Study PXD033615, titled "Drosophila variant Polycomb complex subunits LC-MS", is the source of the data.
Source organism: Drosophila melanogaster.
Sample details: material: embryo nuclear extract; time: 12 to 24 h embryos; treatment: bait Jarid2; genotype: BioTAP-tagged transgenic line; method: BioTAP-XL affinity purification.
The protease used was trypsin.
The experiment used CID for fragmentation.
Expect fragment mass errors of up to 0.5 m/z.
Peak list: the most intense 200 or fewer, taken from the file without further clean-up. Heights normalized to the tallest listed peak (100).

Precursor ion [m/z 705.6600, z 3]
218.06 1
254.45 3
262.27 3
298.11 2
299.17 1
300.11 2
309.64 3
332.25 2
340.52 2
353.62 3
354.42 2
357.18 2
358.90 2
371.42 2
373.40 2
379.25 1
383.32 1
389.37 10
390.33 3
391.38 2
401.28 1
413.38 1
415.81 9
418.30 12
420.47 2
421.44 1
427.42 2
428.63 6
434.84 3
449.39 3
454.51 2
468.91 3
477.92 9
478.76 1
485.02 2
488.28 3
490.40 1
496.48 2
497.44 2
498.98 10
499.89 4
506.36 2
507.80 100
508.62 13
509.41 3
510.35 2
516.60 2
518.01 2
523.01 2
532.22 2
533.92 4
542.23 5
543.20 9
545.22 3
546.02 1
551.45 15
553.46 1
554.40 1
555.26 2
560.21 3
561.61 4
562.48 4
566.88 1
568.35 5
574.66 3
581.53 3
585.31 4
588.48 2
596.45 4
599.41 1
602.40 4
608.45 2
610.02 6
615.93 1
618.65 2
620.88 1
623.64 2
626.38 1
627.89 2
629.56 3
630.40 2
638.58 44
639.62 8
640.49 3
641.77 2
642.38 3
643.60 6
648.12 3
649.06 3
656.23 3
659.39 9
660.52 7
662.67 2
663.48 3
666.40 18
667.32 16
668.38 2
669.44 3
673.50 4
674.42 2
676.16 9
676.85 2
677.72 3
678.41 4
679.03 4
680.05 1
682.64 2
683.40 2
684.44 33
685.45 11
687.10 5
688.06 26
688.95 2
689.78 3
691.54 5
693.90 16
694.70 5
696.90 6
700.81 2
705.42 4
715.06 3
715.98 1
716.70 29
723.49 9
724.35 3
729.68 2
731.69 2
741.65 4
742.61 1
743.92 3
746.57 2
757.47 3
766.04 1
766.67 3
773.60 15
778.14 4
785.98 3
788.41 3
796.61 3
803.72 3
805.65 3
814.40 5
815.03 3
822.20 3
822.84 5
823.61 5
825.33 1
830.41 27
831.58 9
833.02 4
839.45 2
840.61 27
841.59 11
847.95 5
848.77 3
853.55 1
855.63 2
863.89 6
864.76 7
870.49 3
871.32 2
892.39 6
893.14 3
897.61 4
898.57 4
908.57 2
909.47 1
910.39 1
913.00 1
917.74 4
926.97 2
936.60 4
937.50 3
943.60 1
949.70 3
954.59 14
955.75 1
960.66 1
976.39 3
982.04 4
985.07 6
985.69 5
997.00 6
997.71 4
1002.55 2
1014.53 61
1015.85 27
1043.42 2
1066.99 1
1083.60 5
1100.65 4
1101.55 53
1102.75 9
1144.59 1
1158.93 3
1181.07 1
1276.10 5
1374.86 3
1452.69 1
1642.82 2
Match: QGGGGGGGGVGVGGM[Oxidation]PSGGGGGGVGNAK
Confidence: firm
PTMs: oxidation on M15; Error: +1.1 ppm; Matched intensity: 49%; Source protein: Discs overgrown protein kinase (dco, O76324); Location: 413-440; Species: Drosophila melanogaster; Measured neutral mass: 2113.958 Da; Order not fixed by the main ion series: Q1-G5, G6-V10, P16-S17, G22-V24, N26-K28
Fragment matches:
m/z 332.25: y(3)
m/z 357.18: b(5)
m/z 389.37: y(4)
m/z 390.33: y(4) M+1
m/z 415.81: y(11)++
m/z 477.92: b(14)++
m/z 507.80: y(13)++
m/z 551.45: b(15)++
m/z 602.40: y(7)
m/z 638.58: y(16)++
m/z 659.39: y(8)
m/z 666.40: b(10)-H2O
m/z 684.44: b(10)
m/z 685.45: b(10) M+1
m/z 688.06: y(17)++
m/z 716.70: y(18)++ or y(9)
m/z 723.49: b(11)-H2O
m/z 773.60: y(10)
m/z 830.41: y(11)
m/z 831.58: y(11) M+1
m/z 840.61: b(12)
m/z 841.59: b(12) M+1
m/z 897.61: b(13)
m/z 954.59: b(14)
m/z 955.75: b(14) M+1
m/z 1014.53: y(13)
m/z 1101.55: b(15)
m/z 1374.86: y(17)